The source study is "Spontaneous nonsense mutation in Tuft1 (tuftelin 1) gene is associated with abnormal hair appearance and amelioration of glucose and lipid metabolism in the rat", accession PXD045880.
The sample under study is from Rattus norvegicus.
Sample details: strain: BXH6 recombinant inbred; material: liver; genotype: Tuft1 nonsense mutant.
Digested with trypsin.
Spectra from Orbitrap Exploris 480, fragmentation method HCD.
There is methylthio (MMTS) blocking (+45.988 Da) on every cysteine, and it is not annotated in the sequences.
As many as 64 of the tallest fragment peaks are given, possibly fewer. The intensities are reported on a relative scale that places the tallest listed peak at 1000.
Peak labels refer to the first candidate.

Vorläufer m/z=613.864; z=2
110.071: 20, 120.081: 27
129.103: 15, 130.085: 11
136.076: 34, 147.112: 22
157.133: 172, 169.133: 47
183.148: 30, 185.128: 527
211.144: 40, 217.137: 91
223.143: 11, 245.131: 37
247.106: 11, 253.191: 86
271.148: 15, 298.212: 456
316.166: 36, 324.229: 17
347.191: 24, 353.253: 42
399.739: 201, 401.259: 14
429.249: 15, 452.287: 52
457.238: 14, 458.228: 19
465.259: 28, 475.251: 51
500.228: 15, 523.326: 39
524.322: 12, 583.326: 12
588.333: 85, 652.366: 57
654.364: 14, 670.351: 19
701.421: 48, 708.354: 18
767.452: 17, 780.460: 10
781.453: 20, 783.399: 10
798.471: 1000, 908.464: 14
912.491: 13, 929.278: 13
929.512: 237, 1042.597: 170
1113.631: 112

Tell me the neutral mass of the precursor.
In daltons, 1225.713, from (m/z − 1.00728) × 2.

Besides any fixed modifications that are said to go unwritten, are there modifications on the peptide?
No, none.

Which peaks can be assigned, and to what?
{"147.112": "y_1", "347.191": "y_3", "475.251": "y_4", "588.333": "y_5", "701.421": "y_6", "798.471": "y_7", "399.739": "y_7++", "929.512": "y_8", "465.259": "y_8++", "1042.597": "y_9", "1113.631": "y_10", "185.128": "b_2", "298.212": "b_3", "429.249": "b_4", "129.103": "y_1-H2O", "130.085": "y_1-NH3", "457.238": "y_4-H2O", "458.228": "y_4-NH3", "780.460": "y_7-H2O", "781.453": "y_7-NH3", "912.491": "y_8-NH3", "157.133": "a_2", "401.259": "a_4", "183.148": "internal-PL-CO", "211.144": "internal-PL", "217.137": "internal-LM-CO", "245.131": "internal-LM", "316.166": "internal-ALM", "324.229": "internal-PLL", "452.287": "internal-PLLQ", "523.326": "internal-PLLQA", "652.366": "internal-PLLQAE"}

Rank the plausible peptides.
IALMPLLQAEK
Confidence in the match: 99%

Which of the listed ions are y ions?
y1, y3, y4, y5, y6, y7, y8, y9 and y10.

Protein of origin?
NADH dehydrogenase [ubiquinone] 1 alpha subcomplex subunit 13 (Yjefn3, A0ABK0LD16), residues 69 to 79 (other genes whose proteins hold it: 2).

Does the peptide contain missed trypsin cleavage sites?
No, none.

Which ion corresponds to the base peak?
Ion y_7 is the peak at m/z 798.471: the last 7 residues (PLLQAEK), charge 1+.